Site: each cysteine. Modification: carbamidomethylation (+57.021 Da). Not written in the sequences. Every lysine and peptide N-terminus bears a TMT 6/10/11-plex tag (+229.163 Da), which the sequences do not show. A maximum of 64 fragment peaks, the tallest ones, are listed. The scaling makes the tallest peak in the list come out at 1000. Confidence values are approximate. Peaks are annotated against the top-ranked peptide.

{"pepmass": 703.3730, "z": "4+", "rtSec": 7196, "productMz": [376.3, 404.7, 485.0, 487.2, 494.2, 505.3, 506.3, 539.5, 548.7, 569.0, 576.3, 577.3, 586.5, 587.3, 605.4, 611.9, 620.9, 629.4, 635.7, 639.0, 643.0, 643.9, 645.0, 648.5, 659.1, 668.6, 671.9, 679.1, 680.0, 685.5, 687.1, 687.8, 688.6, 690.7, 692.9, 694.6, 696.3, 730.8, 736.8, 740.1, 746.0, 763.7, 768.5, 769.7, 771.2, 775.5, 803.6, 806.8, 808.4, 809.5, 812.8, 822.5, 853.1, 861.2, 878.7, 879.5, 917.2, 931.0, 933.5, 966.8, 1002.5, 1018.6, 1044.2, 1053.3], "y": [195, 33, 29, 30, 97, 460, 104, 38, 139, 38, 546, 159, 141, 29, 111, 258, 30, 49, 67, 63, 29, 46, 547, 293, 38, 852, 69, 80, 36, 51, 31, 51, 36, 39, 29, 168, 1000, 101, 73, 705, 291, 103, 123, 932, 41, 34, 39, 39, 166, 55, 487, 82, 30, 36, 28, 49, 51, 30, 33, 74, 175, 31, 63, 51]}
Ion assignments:
376.3: y1
404.7: y5++
505.3: y2
506.3: y2 M+1
576.3: y3
577.3: y3 M+1
586.5: b4
611.9: b15+++
645.0: b16+++
668.6: b17+++
746.0: b19+++
768.5: b12++
769.7: b20+++
775.5: y12++
808.4: y5
809.5: y5 M+1
812.8: b21+++
879.5: y6
933.5: b7
First choice: ADVALAYWAAHHPAEVATMAEK (prob. 99%)
Mods: only the fixed ones | Elemental formula: C122[13C]8H198N30[15N]2O35S | Calculated monoisotopic mass: 2809.4627 Da | Precursor mass error: +0.1 ppm | Intensity explained: 55% | Cleavages seen: 10 of 21 | Protein match: Pyrophosphate:fructose 6-phosphate phosphotransferase (PAPYR_7759, A0ABQ8UHM6) | Location: 390-411 | Neutral mass: 2809.463 Da

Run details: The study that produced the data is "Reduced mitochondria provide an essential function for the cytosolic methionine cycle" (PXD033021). Taxonomy: Paratrimastix pyriformis. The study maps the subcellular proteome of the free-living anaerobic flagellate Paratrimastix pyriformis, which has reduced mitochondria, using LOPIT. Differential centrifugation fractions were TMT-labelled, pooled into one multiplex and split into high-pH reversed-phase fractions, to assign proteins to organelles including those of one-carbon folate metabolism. Proteolytic enzyme: trypsin. Acquisition: CID on Orbitrap Fusion. Fragment tolerance: 0.5 m/z.